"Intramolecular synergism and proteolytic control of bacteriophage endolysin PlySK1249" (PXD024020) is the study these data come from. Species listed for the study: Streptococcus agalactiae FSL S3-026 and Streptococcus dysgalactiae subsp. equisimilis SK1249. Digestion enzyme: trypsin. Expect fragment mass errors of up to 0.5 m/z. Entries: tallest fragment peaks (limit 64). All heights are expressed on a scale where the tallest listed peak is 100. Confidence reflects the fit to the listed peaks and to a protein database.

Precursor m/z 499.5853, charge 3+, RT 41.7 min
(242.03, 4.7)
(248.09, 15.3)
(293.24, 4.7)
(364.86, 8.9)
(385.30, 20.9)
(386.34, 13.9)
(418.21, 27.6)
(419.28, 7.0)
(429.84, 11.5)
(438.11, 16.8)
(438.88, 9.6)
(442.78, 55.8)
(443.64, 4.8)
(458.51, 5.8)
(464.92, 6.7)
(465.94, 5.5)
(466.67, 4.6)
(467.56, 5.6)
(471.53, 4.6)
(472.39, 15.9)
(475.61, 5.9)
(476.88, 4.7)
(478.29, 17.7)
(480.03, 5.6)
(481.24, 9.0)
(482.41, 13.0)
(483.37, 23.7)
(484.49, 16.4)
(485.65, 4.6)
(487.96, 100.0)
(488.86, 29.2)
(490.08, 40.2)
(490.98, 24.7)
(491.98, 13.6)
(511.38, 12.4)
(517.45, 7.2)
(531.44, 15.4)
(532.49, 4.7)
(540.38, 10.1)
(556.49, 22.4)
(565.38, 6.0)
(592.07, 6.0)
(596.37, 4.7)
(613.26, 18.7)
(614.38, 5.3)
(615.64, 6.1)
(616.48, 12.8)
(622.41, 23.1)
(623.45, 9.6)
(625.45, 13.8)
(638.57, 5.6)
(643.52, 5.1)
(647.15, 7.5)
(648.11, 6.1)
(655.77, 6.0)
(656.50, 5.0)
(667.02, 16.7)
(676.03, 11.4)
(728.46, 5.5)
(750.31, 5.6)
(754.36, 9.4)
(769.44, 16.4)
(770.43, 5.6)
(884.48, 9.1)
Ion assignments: 248.09 (y2), 364.86 (b7^2), 385.30 (y7^2), 418.21 (y4), 419.28 (y4 iso1), 438.11 (b8^2), 442.78 (y8^2), 466.67 (b9^2), 531.44 (b10-H2O^2), 540.38 (b10^2), 556.49 (y10^2), 565.38 (y5), 592.07 (y11^2), 596.37 (b6-NH3), 613.26 (b6), 614.38 (b6 iso1), 616.48 (b12-H2O^2), 622.41 (y6), 623.45 (y6 iso1), 625.45 (b12^2), 655.77 (y12^2), 667.02 (b13-H2O^2), 676.03 (b13^2), 728.46 (b7), 769.44 (y7), 770.43 (y7 iso1), 884.48 (y8)
Candidate peptides:
  VSQANIDM(ox)GFGITK (confidence 99%)
Mods: oxidation on M8
Molecular formula: C64H105N17O22S
Bonds covered: 10 of 13
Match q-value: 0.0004
Order taken from the database: V1-S2, N5-I6, G11-I12